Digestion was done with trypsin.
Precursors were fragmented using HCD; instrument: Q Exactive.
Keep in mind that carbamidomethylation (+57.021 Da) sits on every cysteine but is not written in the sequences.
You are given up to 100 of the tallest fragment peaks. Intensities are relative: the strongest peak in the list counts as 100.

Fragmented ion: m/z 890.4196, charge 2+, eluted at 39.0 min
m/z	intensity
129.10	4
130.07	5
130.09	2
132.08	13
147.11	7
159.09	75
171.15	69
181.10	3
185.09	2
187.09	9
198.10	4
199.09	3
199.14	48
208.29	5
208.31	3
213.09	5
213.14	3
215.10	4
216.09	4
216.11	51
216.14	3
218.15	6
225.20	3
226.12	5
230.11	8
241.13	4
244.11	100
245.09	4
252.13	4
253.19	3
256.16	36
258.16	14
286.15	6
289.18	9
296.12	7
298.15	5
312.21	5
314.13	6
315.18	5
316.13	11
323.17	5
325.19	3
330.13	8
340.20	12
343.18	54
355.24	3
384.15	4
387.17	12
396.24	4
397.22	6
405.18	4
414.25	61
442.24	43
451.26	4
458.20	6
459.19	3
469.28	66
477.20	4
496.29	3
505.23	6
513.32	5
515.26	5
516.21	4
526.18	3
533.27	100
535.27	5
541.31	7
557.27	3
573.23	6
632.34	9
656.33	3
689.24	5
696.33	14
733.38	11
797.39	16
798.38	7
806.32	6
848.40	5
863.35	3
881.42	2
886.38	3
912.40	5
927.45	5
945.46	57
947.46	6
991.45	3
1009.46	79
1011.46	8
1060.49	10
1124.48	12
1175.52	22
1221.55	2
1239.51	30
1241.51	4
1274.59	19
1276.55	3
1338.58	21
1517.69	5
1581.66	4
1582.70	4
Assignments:
y1 +K	147.11
y2 +A	218.15
y3 +A	289.18
y5 +PM[Oxidation]	533.27
y6 +Y	696.33
y7 +T	797.39
y8 +D	912.40
y9 +P	1009.46
y9++	505.23
y10 +D	1124.48
y11 +D	1239.51
y12 +V	1338.58
y14 +GW	1581.66
b2 +VV	199.14
b3 +G	256.16
b4 +W	442.24
b5 +V	541.31
b6 +D	656.33
y1-H2O	129.10
y1-NH3	130.09
y5-CH4SO	469.28
y6-CH4SO	632.34
y7-CH4SO	733.38
y9-CH4SO	945.46
y9-H2O	991.45
y10-CH4SO	1060.49
y11-CH4SO	1175.52
y12-CH4SO	1274.59
y14-CH4SO	1517.69
a2	171.15
a4	414.25
a5	513.32
prec-H2O++	881.42
internal-DP-CO	185.09
internal-DP	213.09
internal-VD	215.10
internal-GW-CO	216.11
internal-GW	244.11
internal-WV-CO	258.16
internal-WV	286.15
internal-PDT-H2O	296.12
internal-PDT	314.13
internal-PM[Oxidation]A	316.13
internal-VDD	330.13
internal-VGW	343.18
internal-PM[Oxidation]AA	387.17
internal-GWVD	458.20
internal-WVDD	516.21
immonium W	159.09
Interpretation: VVGWVDDPDTYPM[Oxidation]AAK - 0.99
Mods: oxidation on M13 | Formula: C80H118N18O26S | Monoisotopic mass: 1778.8185 Da | Precursor error: +3.4 ppm | Matched intensity: 83% | Cleavages seen: 13 of 15 | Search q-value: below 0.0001 | Observed mass: 1778.825 Da